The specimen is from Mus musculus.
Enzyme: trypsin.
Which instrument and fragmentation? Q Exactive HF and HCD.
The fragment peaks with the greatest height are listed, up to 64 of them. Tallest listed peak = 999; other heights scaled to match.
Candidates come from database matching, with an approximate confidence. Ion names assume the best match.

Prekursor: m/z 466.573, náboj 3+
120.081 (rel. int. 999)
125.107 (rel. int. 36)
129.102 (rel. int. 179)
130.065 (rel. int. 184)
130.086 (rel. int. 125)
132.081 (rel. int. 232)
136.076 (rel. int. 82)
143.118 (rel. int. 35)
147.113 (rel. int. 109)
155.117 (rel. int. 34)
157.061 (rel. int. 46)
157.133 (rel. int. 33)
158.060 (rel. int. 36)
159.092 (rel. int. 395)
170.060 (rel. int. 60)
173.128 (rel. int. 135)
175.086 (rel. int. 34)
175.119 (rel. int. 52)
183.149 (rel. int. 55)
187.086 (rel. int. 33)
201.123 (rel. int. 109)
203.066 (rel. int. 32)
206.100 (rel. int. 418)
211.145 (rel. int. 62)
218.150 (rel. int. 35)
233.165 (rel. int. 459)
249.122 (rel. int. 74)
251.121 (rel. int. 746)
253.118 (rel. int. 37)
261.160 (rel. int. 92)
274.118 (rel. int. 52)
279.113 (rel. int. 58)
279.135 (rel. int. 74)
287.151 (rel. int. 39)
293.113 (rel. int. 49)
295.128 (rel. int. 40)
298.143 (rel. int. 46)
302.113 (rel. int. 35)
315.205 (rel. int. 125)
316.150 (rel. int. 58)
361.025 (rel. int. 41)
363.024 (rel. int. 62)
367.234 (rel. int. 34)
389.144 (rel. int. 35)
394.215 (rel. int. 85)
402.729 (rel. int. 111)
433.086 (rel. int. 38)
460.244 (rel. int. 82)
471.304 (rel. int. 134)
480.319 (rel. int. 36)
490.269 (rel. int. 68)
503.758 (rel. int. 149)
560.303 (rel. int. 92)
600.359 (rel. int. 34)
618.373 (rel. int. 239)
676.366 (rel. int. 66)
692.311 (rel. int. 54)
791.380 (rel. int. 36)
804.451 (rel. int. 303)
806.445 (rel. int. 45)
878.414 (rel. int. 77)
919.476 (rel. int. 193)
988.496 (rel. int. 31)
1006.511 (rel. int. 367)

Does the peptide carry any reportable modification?
No, none to report.

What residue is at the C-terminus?
Lysine [K].

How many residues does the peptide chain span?
11 amino acid residues.

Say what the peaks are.
120.081 → imm. F
129.102 → y1-H2O
130.086 → y1-NH3
147.113 → y1
159.092 → imm. W
201.123 → y2-NH3
203.066 → int. SD
218.150 → y2
233.165 → int. FL-CO
251.121 → a2
261.160 → int. FL
274.118 → int. DW-CO
279.113 → b2
302.113 → int. DW
315.205 → y3
316.150 → int. LSD
389.144 → int. SDW
394.215 → y6-NH3++
402.729 → y6++
460.244 → y7++
471.304 → y4
503.758 → y8++
560.303 → y9++
618.373 → y5
804.451 → y6
919.476 → y7
988.496 → y8-H2O
1006.511 → y8

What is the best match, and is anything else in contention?
MFLSDWFRPAK
Conf.: near certain, 99%

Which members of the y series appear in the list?
y1, y2, y3, y4, y5, y6, y7, y8 and y9.

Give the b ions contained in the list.
b2.

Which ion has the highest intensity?
The peak at m/z 120.081 comes from imm. F, that is, the immonium ion of phenylalanine.